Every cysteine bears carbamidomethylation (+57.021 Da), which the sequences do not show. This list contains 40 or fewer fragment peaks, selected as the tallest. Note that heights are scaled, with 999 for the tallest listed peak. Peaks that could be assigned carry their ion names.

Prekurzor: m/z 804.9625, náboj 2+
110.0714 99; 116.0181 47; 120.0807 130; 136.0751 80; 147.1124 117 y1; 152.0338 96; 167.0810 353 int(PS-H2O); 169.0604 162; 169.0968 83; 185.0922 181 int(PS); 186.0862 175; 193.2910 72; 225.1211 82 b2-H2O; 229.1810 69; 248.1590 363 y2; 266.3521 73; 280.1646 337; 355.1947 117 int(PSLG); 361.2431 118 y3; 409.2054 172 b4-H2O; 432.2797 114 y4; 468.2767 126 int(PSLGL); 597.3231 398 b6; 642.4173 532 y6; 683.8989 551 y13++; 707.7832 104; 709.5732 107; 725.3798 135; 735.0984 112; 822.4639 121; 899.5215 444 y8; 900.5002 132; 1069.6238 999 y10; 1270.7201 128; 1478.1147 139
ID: [Acetyl]-SLPSLGLEQPLALTK (confidence 99%)
Mass error: -1.8 ppm
Explained intensity: 66%
Bonds covered: 9 of 14
Source protein: Transcription cofactor vestigial-like protein 4 (VGLL4, Q14135)
Position in protein: 123-137
Taxon: Homo sapiens
Residues the ladder does not order: S1-L2, P3-L5, E8-Q9, P10-L11

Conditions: The sample originates from Homo sapiens. Fragmented by HCD.